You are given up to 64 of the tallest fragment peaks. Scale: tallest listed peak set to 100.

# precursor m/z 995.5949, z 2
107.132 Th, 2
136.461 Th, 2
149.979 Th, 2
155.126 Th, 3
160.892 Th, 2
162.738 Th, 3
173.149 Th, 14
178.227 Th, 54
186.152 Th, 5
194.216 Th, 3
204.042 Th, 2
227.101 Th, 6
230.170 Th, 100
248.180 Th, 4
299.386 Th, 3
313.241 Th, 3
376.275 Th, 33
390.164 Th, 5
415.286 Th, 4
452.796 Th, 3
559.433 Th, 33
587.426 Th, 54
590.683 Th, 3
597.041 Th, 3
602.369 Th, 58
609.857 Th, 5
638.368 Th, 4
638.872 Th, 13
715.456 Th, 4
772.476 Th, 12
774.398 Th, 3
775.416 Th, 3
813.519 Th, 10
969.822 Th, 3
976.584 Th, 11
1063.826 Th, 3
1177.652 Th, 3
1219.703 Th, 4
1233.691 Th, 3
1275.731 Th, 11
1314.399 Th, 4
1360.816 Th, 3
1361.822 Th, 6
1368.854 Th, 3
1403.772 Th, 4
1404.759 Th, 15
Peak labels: 376.275 = y1+ +K(tmt), 602.369 = y3+ +PE, 715.456 = y4+ +L, 772.476 = y5+ +G, 1177.652 = y8+ +YLE, 1403.772 = y10+ +PE, 587.426 = b1+ +(tmt)-K(tmt), 813.519 = b3+ +PE, 976.584 = b4+ +Y, 609.857 = b6++ +LE, 1275.731 = b7+ +G, 638.368 = b7++, 559.433 = a1+, 227.101 = PE internal, 390.164 = PEY internal, 230.170 = whole tag
Interpretation: (tmt)-K(tmt)PEYLEGLPEK(tmt) [near certain, 99%]
Precursor error: -0.1 ppm | Matched intensity: 66% | Cleavages seen: 7 of 10 | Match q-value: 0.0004 | Order taken from the database: P2-E3, L5-E6, P9-E10

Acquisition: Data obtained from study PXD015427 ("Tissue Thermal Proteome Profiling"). The sample under study is from Rattus norvegicus. The peptides result from digestion with trypsin. How were the spectra acquired? On Q Exactive, using HCD.